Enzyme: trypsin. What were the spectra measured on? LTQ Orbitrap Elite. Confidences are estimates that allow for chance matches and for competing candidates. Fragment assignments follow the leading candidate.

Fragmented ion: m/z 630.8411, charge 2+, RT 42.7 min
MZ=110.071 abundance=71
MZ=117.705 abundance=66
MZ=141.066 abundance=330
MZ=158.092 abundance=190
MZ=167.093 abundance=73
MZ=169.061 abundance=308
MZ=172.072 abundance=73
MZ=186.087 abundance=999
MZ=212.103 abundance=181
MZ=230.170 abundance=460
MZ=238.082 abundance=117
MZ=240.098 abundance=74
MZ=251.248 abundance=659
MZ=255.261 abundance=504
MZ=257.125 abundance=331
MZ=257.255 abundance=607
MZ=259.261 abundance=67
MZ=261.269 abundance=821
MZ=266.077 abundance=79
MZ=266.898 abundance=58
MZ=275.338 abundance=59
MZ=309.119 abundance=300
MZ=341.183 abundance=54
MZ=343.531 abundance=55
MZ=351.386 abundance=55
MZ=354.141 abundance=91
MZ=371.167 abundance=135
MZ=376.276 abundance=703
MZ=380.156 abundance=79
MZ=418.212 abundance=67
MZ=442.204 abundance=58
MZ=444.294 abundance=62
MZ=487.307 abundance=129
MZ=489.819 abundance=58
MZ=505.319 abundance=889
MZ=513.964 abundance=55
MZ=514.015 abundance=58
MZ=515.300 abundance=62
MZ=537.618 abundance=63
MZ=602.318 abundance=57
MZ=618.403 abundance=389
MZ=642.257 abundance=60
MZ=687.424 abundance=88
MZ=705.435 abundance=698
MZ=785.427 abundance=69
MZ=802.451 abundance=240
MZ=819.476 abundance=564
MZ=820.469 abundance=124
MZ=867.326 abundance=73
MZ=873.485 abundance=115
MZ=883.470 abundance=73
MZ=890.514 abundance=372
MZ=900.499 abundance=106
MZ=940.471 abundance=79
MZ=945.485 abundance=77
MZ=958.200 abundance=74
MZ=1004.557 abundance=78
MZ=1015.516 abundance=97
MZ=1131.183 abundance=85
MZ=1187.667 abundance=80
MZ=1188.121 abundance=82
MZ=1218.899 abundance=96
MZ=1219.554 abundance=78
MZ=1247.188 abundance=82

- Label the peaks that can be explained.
  376.276 (y1 +K[+229.1629]) | 505.319 (y2 +E) | 618.403 (y3 +L) | 705.435 (y4 +S) | 819.476 (y5 +N) | 890.514 (y6 +A) | 1004.557 (y7 +N) | 186.087 (b2 +AN) | 257.125 (b3 +A) | 371.167 (b4 +N) | 442.204 (b5 +A) | 487.307 (y2-H2O) | 687.424 (y4-H2O) | 802.451 (y5-NH3) | 873.485 (y6-NH3) | 169.061 (b2-NH3) | 240.098 (b3-NH3) | 354.141 (b4-NH3) | 158.092 (a2) | 230.170 (whole tag)

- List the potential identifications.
  #1 ANANANSLEK[+229.1629]	99%